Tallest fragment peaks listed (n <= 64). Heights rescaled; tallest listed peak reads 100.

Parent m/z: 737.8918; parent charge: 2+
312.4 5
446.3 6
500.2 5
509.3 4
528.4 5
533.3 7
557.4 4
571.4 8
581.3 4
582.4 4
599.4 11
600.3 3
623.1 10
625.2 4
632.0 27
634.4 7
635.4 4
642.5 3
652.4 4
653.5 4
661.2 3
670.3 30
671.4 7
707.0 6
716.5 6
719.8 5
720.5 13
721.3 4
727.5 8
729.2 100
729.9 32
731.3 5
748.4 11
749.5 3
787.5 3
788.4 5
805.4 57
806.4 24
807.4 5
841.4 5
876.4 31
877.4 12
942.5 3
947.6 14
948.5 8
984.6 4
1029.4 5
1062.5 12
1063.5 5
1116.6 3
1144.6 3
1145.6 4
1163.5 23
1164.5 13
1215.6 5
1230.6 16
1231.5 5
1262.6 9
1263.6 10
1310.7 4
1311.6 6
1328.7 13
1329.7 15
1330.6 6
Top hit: VIVTDAAGNTSDALK, probability 99%
Modifications: none
Matched intensity: 76%
Cleavages seen: 13 of 14
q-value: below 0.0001
Fragment assignments:
312.4 5 b(3)
446.3 6 y(4)
500.2 5 n/a
509.3 4 n/a
528.4 5 b(5)
533.3 7 y(5)
557.4 4 n/a
571.4 8 a(6)
581.3 4 b(6)-H2O
582.4 4 n/a
599.4 11 b(6)
600.3 3 b(6) iso1
623.1 10 n/a
625.2 4 n/a
632.0 27 y(13)(2+)
634.4 7 y(6)
635.4 4 y(6) iso1
642.5 3 n/a
652.4 4 b(7)-H2O
653.5 4 n/a
661.2 3 n/a
670.3 30 b(7)
671.4 7 b(7) iso1
707.0 6 n/a
716.5 6 n/a
719.8 5 n/a
720.5 13 n/a
721.3 4 n/a
727.5 8 b(8)
729.2 100 prec-H2O(2+)
729.9 32 n/a
731.3 5 y(7)-NH3
748.4 11 y(7)
749.5 3 y(7) iso1
787.5 3 y(8)-H2O
788.4 5 y(8)-NH3
805.4 57 y(8)
806.4 24 y(8) iso1
807.4 5 n/a
841.4 5 b(9)
876.4 31 y(9)
877.4 12 y(9) iso1
942.5 3 b(10)
947.6 14 y(10)
948.5 8 y(10) iso1
984.6 4 n/a
1029.4 5 b(11)
1062.5 12 y(11)
1063.5 5 y(11) iso1
1116.6 3 a(12)
1144.6 3 b(12)
1145.6 4 y(12)-H2O
1163.5 23 y(12)
1164.5 13 y(12) iso1
1215.6 5 b(13)
1230.6 16 n/a
1231.5 5 n/a
1262.6 9 y(13)
1263.6 10 n/a
1310.7 4 b(14)-H2O
1311.6 6 b(14)-NH3
1328.7 13 b(14)
1329.7 15 n/a
1330.6 6 n/a

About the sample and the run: The study's record names Bathymodiolus thermophilus and Bathymodiolus azoricus. Recorded for this sample: material: gill tissue. Cleavage enzyme: trypsin. Fragment m/z values are accurate only to about 0.5.